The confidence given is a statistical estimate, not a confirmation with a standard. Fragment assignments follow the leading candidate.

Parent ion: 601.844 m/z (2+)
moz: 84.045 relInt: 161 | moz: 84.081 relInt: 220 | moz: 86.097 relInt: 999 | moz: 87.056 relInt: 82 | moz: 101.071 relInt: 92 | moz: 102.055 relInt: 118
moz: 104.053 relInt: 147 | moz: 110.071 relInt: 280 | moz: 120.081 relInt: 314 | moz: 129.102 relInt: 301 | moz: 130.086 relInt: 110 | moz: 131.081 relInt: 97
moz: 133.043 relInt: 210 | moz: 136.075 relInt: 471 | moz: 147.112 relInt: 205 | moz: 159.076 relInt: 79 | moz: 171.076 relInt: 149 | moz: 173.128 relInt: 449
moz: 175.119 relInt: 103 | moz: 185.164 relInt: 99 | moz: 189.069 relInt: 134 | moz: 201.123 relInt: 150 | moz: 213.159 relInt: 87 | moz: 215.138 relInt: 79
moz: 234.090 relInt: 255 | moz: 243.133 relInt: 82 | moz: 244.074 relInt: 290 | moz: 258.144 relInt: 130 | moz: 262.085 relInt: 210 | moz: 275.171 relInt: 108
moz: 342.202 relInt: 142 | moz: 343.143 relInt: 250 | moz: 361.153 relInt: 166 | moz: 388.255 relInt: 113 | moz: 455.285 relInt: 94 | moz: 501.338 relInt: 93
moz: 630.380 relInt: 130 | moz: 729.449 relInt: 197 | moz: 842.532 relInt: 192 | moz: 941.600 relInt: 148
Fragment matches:
147.112  y1 +K
275.171  y2 +Q
388.255  y3 +L
501.338  y4 +L
630.380  y5 +E
729.449  y6 +V
842.532  y7 +L
941.600  y8 +V
262.085  b2 +C[+57.0215]T
361.153  b3 +V
129.102  y1-H2O
130.086  y1-NH3
258.144  y2-NH3
244.074  b2-H2O
343.143  b3-H2O
133.043  a1
234.090  a2
173.128  TV-CO internal
185.164  VL-CO internal
201.123  TV internal
213.159  VL internal
215.138  EL-CO internal
243.133  EL internal
342.202  LVE internal
455.285  LVEL internal
84.045  immonium E-H2O
84.081  immonium K-NH3
86.097  immonium L/I
101.071  immonium Q
102.055  immonium E
Possible peptides:
1) C[+57.0215]TVLVELLQK (99%)
Elemental formula: C53H95N13O16S | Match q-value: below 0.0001 | Protein match: Calpain 12 (capn12, A0A671VZW4) | Protein positions: 447-456 | Protein's organism: Sparus aurata | Measured neutral mass: 1201.673 Da | Residues the ladder does not order: C1-T2

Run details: Sampled organism(s): Sparus aurata. Gilthead seabream were exposed to mild and more intense levels of different stressors (overcrowding, repeated net-handling, hypoxia) in triplicate tanks, with four fish per tank sampled. Skin mucus proteomes were profiled by shotgun proteomics to find minimally invasive stress biomarkers and stress-related pathway changes. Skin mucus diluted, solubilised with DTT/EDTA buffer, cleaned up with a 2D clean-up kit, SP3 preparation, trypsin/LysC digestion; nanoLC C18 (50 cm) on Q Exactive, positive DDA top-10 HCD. Conditions of this sample: material: skin mucus; treatment: hypoxia. Cleaved with trypsin. MS used: Q Exactive.